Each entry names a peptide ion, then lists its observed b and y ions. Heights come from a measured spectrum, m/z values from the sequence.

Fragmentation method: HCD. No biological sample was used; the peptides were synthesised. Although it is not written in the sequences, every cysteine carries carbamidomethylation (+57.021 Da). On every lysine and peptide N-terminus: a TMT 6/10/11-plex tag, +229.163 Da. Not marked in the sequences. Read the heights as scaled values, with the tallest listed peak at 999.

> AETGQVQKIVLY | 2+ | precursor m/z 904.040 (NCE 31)
756.961=999 b10^2
707.427=739 b9^2
813.503=599 b11^2
650.885=500 b8^2
430.250=100 b2
716.378=90 b5
815.446=80 b6
301.207=60 b1
943.505=60 b7
531.298=50 b3
864.576=50 y5
992.634=50 y6
1377.830=40 y10
1091.703=30 y7
1276.783=30 y9
1506.873=30 y11
588.319=20 b4
1219.761=10 y8

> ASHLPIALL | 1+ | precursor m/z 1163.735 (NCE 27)
638.382=999 b4
525.298=300 b3
1032.640=230 b8
919.556=170 b7
848.519=130 b6
526.360=40 y5
388.239=30 b2
863.535=30 y8
735.435=20 b5
776.503=20 y7
301.207=10 b1
639.444=10 y6

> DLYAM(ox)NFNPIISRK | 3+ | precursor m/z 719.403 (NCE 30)
692.382=999 b4
345.197=539 b1
471.819=410 y6^2
458.281=380 b2
621.345=320 b3
602.374=290 y8^2
942.630=270 y6
376.276=260 y1
659.396=160 y9^2
768.432=150 y11^2
528.840=140 y7^2
906.506=120 y13^2
839.417=100 b5
1056.673=100 y7
619.409=90 y3
732.493=90 y4
953.460=90 b6
1214.571=80 b8
366.750=50 y4^2
732.913=50 y10^2
310.208=40 y3^2
266.692=30 y2^2

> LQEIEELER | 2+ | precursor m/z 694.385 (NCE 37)
175.119=999 y1
971.525=869 b6
600.355=669 b3
842.482=619 b5
343.254=430 b1
1045.516=430 y8
713.440=420 b4
417.246=390 y3
546.288=330 y4
788.415=310 y6
1213.651=300 b8
471.313=280 b2
1084.609=200 b7
917.457=190 y7
675.331=90 y5
304.162=80 y2

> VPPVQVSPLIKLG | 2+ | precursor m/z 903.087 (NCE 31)
738.971=999 y12^2
329.239=370 b1
1476.935=190 y12
869.602=60 y6
956.634=60 y7
809.029=40 b11^2
865.571=40 b12^2
546.381=30 y3
426.291=20 b2
622.413=20 b4
1055.703=20 y8
1183.761=20 y9
1379.882=20 y11
659.465=10 y4
690.445=10 y11^2
750.471=10 b5
849.540=10 b6
936.572=10 b7

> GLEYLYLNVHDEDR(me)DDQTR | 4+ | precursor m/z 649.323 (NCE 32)
757.335=999 y12^2
692.382=819 b4
805.466=749 b5
650.779=709 y10^2
813.877=659 y13^2
895.409=490 y14^2
529.318=390 b3
700.313=320 y11^2
968.529=320 b6
582.250=190 y9^2
542.920=180 y13^3
597.275=180 y14^3
404.225=170 y3
434.189=170 y10^3
524.736=120 y8^2
505.226=100 y12^3
460.215=90 y7^2
519.252=80 y4
951.951=80 y15^2
402.702=70 y6^2
467.211=70 y11^3
175.119=50 y1
400.276=50 b2
1081.613=40 b7
1195.656=40 b8
634.279=20 y5
634.970=20 y15^3
731.022=20 b16^3
773.909=20 b11^2
804.396=20 y6
1294.724=20 b9
287.192=10 b1

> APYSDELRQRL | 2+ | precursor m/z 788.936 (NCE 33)
723.389=999 b10^2
301.207=659 b1
763.382=390 b5
638.836=270 y10^2
814.489=270 y6
1276.664=130 y10
892.425=110 b6
685.447=100 y5
416.262=70 y3
581.309=40 b8^2
288.203=30 y2
407.748=30 y6^2
561.323=30 b3
572.363=30 y4
645.338=30 b9^2
648.355=30 b4
1005.509=30 b7
1161.610=30 b8
1289.669=30 b9
398.260=20 b2
929.516=10 y7